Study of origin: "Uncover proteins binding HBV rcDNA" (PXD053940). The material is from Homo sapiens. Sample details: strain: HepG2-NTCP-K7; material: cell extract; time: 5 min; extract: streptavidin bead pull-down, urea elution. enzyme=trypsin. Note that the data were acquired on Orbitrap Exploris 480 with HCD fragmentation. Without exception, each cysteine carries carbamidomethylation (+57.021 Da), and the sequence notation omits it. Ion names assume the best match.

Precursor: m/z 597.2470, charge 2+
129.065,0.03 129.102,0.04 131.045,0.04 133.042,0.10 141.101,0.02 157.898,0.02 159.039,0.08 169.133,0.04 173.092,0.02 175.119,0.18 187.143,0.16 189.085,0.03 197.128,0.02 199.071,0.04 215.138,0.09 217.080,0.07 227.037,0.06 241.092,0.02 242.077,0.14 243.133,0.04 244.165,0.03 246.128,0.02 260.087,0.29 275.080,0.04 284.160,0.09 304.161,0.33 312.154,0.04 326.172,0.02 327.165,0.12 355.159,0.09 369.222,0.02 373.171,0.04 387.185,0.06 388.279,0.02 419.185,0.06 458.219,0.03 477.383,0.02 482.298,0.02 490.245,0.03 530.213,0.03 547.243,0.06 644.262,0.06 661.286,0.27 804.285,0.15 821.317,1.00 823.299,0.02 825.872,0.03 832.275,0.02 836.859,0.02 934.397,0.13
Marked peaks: y1 +R = 175.119, y2 +E = 304.161, y3 +D = 419.185, y4 +Q = 547.243, y5 +N = 661.286, y6 +C = 821.317, y7 +I = 934.397, b1 +[Carbamyl]-D = 159.039, b2 +T = 260.087, b3 +I = 373.171, y4-17 = 530.213, y5-17 = 644.262, y6-17 = 804.285, b2-18 = 242.077, b3-18 = 355.159, a1 = 131.045, internal TI-28 = 187.143, internal TI-18 = 197.128, internal TI = 215.138, internal CN = 275.080, Imm-C(cam) = 133.042
Best hit: [Carbamyl]-DTICNQDER
Confidence: 90%
Alternatives: n/a
Modified residues: carbamylation on the N-terminus
Chemical formula: C44H72N16O21S
Error: +1.3 ppm
Cleavages seen: 8 of 8
Species: Homo sapiens
Precursor neutral mass: 1192.479 Da
Residues the ladder does not order: none